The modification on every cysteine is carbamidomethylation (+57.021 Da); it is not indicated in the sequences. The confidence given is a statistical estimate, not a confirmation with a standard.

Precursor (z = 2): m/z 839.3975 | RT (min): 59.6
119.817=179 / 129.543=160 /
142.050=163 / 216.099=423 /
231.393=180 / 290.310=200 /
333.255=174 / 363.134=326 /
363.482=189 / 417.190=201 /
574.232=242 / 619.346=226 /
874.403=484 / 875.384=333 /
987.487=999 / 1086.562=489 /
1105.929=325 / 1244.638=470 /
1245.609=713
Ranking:
- SGAM(ox)AGTVLNDANNQAK (probable)
PTMs: oxidation on M4 | Molecular formula: C66H112N22O27S | Calculated mass: 1676.7788 Da | Error: +1.0 ppm | Explained intensity: 53% | Bond coverage: 6 of 16 | Measured neutral mass: 1676.780 Da | Order taken from the database: S1-A3, G6-T7, N10-K17
Marked peaks:
mz,ion
987.487,y9
1086.562,y10
874.403,y8
1244.638,y12
216.099,b3
363.134,b4
574.232,b7-H2O

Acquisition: This one is from Salmonella enterica subsp. enterica serovar Typhimurium str. 14028S. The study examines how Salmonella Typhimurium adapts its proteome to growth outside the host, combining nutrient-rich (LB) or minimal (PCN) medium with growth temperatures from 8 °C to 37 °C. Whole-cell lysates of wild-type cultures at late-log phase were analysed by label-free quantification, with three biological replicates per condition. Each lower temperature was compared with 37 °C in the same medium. Sample details: strain: 14028s (NCTC 12023); genotype: wild type; material: whole cell lysate; treatment: growth temperature 20 °C; medium: LB medium. Digestion enzyme: trypsin. The data come from Q Exactive.